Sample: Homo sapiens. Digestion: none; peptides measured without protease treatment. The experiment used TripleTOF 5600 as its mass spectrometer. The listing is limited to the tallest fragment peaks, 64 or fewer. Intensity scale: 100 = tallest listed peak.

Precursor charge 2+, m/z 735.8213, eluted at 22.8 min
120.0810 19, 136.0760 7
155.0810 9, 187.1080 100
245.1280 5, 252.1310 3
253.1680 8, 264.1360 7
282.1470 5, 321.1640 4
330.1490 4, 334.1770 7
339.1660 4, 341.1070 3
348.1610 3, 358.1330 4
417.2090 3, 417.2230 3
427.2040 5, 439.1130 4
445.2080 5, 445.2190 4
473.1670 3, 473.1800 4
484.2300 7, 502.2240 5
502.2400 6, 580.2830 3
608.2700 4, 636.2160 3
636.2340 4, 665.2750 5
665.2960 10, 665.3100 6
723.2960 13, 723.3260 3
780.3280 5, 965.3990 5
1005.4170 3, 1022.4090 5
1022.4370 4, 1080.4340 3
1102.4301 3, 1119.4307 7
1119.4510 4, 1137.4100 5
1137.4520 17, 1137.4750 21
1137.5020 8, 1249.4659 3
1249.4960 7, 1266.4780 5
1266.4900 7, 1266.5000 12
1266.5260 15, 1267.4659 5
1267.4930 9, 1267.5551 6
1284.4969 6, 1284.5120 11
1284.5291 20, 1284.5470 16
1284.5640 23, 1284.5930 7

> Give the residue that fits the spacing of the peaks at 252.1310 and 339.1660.
For a gap of 87.0350, the match is serine (S), with residue mass 87.0320.

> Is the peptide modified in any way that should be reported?
No.

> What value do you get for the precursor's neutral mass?
A neutral mass of 1469.628 Da follows from (m/z − 1.00728) × 2.

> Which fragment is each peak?
- 187.1080: y2 +PA
- 334.1770: y3 +F
- 155.0810: b2 +GP
- 252.1310: b3 +P
- 339.1660: b4 +S
- 502.2240: b5 +Y
- 665.2960: b6 +Y
- 780.3280: b7 +D
- 1022.4090: b9 +NQ
- 1137.4520: b10 +D
- 1284.5120: b11 +F
- 321.1640: b4-H2O
- 484.2300: b5-H2O
- 1005.4170: b9-NH3
- 1119.4307: b10-H2O
- 1266.5000: b11-H2O
- 1267.4930: b11-NH3
- 245.1280: internal-FP
- 264.1360: internal-PPS-H2O
- 282.1470: internal-PPS
- 330.1490: internal-PSY-H2O
- 348.1610: internal-PSY
- 358.1330: internal-DNQ
- 445.2080: internal-PPSY
- 473.1670: internal-DNQD
- 608.2700: internal-PPSYY
- 723.2960: internal-PPSYYD
- 120.0810: immonium F
- 136.0760: immonium Y

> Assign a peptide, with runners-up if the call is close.
1. GPPSYYDNQDFPA (near certain, 99%)

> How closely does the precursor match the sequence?
Theoretical m/z = 735.8122, thus error = +12.3 ppm.